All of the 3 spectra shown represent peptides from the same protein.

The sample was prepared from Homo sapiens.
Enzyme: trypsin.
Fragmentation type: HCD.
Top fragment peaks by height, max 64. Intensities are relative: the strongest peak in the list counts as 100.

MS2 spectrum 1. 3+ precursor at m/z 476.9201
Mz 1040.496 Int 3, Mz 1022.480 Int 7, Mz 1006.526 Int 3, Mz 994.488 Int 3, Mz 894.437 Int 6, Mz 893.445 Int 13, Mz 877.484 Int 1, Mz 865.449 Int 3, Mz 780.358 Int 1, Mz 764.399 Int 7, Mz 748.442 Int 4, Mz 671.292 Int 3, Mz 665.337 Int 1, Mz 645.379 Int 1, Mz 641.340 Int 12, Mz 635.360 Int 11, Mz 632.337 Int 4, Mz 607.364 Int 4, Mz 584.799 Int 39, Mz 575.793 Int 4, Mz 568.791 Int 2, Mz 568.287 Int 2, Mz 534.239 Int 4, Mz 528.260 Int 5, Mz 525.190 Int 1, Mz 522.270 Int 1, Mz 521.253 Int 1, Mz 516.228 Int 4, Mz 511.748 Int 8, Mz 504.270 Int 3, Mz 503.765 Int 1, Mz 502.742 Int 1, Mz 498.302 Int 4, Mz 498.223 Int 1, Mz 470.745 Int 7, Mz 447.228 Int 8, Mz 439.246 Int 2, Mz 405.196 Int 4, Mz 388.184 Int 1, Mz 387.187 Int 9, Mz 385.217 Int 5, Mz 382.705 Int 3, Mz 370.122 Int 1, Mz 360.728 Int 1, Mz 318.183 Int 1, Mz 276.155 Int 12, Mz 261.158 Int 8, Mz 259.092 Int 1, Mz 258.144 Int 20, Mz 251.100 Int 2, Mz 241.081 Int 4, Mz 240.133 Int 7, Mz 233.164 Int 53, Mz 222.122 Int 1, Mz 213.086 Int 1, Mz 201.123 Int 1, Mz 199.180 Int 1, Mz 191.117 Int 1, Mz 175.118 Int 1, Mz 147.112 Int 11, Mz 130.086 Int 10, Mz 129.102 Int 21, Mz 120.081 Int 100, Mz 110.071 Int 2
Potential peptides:
  FLLDRLHEEEK - near certain, 99%
Fragment ions: 120.081 [imm F], 233.164 [a2], 584.799 [y9(2+)], 129.102 [y1-H2O], 258.144 [y2-H2O], 276.155 [y2], 641.340 [y10(2+)], 147.112 [y1], 130.086 [y1-NH3], 387.187 [y3-H2O], 261.158 [b2], 470.745 [y7(2+)], 528.260 [y8(2+)], 385.217 [int(LDR)], 534.239 [y4], 498.302 [int(LLDR)], 241.081 [int(EE-H2O)], 632.337 [y10-H2O(2+)], 575.793 [y9-H2O(2+)], 405.196 [y3], 516.228 [y4-H2O], 504.270 [b8-NH3(2+)], 671.292 [y5], 568.791 [b9-NH3(2+)], 110.071 [imm H], 259.092 [int(EE)], 525.190 [int(HEEE)]

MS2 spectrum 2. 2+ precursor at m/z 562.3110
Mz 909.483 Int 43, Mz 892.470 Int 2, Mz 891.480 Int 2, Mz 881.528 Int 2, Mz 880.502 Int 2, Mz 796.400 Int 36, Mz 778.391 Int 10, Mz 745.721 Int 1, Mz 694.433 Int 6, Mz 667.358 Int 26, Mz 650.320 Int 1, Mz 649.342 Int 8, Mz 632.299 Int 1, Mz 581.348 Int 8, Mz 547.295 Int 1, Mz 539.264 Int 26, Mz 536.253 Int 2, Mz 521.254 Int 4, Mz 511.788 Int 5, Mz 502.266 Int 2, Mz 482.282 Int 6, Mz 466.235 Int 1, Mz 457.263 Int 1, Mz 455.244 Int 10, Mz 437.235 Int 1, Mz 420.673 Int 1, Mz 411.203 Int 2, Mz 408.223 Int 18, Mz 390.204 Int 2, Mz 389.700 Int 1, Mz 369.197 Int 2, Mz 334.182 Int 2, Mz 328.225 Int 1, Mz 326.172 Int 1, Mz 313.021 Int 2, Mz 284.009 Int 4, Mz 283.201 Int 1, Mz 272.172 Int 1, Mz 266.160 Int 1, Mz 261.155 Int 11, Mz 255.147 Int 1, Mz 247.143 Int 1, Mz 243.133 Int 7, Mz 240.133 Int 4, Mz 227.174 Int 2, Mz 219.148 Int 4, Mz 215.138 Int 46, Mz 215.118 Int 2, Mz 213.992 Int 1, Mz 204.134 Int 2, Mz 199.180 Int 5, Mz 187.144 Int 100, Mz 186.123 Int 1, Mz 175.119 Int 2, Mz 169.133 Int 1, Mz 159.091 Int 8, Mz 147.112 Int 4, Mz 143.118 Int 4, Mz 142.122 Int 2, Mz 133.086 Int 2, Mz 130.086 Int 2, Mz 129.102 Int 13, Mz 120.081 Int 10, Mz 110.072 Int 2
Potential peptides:
  TLIEKMFGGK - near certain, 99%
Fragment ions: 187.144 [a2], 215.138 [b2], 909.483 [y8], 796.400 [y7], 539.264 [y5], 667.358 [y6], 408.223 [y4], 129.102 [y1-H2O], 261.155 [y3], 455.244 [y8(2+)], 778.391 [y7-H2O], 120.081 [imm F], 243.133 [int(IE)], 199.180 [int(LI-CO)], 511.788 [y9(2+)], 147.112 [y1], 130.086 [y1-NH3], 227.174 [int(LI)], 204.134 [y2], 502.266 [int(IEKM)], 891.480 [y8-H2O], 536.253 [int(EKMF)], 334.182 [y6(2+)], 389.700 [y7-H2O(2+)], 186.123 [y2-H2O], 328.225 [b3], 457.263 [b4]

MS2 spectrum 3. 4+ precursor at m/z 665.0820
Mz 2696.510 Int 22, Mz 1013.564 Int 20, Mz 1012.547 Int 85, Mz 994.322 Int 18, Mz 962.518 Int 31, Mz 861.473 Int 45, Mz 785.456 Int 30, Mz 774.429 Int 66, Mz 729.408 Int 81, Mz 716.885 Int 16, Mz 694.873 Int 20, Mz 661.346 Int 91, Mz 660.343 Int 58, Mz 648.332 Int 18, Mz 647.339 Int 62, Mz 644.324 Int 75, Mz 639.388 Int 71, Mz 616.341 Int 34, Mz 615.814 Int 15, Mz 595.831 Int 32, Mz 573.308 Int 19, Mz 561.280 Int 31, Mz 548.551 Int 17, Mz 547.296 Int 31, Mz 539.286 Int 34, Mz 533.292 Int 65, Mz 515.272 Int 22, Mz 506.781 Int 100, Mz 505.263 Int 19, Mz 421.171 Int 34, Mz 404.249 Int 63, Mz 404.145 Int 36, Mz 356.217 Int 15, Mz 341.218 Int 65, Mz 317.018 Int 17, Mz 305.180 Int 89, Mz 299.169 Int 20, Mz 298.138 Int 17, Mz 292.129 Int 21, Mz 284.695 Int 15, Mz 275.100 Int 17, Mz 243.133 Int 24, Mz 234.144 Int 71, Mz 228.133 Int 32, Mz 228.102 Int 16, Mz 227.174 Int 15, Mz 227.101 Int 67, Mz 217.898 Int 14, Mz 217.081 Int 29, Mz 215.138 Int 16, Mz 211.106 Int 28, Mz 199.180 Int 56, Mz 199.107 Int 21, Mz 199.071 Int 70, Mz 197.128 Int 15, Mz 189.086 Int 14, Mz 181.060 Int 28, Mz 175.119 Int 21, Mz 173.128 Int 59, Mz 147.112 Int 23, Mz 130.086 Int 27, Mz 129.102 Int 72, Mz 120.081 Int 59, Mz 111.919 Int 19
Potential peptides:
  VQASHKPSEILEC[Carbamidomethyl]SETSLQEVASK - near certain, 99%
Fragment ions: 661.346 [y6], 305.180 [y3], 644.324 [y6-NH3], 129.102 [y1-H2O], 234.144 [y2], 774.429 [y7], 533.292 [y5], 404.249 [y4], 660.343 [b12(2+)], 861.473 [y8], 539.286 [b10(2+)], 595.831 [b11(2+)], 228.133 [b2], 962.518 [y9], 211.106 [b2-NH3], 130.086 [y1-NH3], 147.112 [y1], 299.169 [b3], 356.217 [int(EIL)]

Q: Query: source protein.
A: Ubiquitin carboxyl-terminal hydrolase 38 (USP38, Q8NB14).

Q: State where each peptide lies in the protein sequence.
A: FLLDRLHEEEK (531-541), VQASHKPSEILECSETSLQEVASK (545-568), TLIEKMFGGK (584-593).

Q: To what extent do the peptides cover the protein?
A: They cover 45 of 1042 residues (4%).